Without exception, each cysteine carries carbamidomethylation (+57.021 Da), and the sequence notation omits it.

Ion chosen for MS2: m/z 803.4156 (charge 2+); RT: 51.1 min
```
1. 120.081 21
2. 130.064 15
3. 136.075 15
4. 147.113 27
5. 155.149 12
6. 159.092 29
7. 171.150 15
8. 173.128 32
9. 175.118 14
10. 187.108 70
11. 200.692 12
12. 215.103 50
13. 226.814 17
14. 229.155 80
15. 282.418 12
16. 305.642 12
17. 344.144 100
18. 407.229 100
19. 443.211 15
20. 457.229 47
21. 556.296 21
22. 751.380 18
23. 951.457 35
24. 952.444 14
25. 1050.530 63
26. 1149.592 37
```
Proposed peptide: DVEIVVAETGWPYK (high, 99%)
Modified residues: none
Formula: C75H112N16O23
Monoisotopic mass: 1604.8086 Da
Precursor mass error: +5.0 ppm
Matched intensity: 69%
Backbone bonds with an ion: 8 of 13
Protein: glucan endo-1,3-beta-D-glucosidase (OLEA9_A035282, A0A8S0Q9V1)
Protein's organism: Olea europaea
Observed mass: 1604.817 Da
Order not fixed by the main ion series: D1-V2, A7-E8, T9-W11, P12-Y13
Explained peaks: y1 147.113, y3 407.229, y6 751.380, y8 951.457, y9 1050.530, y10 1149.592, b2 215.103, b3 344.144, b4 457.229, b5 556.296, a2 187.108, immonium Y 136.075, immonium W 159.092

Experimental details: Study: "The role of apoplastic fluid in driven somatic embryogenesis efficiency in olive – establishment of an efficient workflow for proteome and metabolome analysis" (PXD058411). Sample organism: Olea europaea subsp. europaea. The sample: strain: cultivar Galega vulgar, embryogenic line; material: conditioned culture medium (secretome). Peptides were generated by digestion with trypsin. Acquisition instrument: Orbitrap Exploris 240.